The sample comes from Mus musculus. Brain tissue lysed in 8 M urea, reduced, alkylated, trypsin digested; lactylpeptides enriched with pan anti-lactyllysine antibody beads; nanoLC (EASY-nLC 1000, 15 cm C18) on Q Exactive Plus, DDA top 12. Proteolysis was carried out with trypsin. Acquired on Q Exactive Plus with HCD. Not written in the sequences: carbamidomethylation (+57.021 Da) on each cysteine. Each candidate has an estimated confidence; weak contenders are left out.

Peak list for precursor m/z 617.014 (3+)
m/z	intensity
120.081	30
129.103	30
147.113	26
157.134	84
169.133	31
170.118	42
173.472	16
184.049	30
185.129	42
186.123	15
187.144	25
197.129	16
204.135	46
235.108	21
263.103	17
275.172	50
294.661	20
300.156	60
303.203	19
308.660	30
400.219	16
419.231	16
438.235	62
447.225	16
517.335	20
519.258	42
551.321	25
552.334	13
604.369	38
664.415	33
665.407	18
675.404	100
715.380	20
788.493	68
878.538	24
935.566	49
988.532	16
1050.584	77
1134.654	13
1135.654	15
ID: GKDAFPVAGQK[+86.0368]LIYAGK (prob. 90%)
Mods: hydroxyisobutyrylation on K11 | Share of listed intensity explained: 36% | Protein match: UV excision repair protein RAD23 homolog B (Rad23b, P54728) | Organism: Mus musculus | Neutral mass: 1848.020 Da
Annotation:
120.081	30	Imm-F
129.103	30	y1-H2O+
147.113	26	y1+
157.134	84	?
169.133	31	?
170.118	42	?
173.472	16	?
184.049	30	?
185.129	42	?
186.123	15	b2+
187.144	25	?
197.129	16	?
204.135	46	y2+
235.108	21	?
263.103	17	?
275.172	50	y3+
294.661	20	?
300.156	60	?
303.203	19	?
308.660	30	b6++
400.219	16	int GQK[+86.0368]
419.231	16	?
438.235	62	y4+
447.225	16	?
517.335	20	?
519.258	42	b5+
551.321	25	y5+
552.334	13	?
604.369	38	int K[+86.0368]LIY
664.415	33	?
665.407	18	?
675.404	100	?
715.380	20	b7+
788.493	68	?
878.538	24	y7+
935.566	49	?
988.532	16	?
1050.584	77	?
1134.654	13	y10+
1135.654	15	y10+ iso1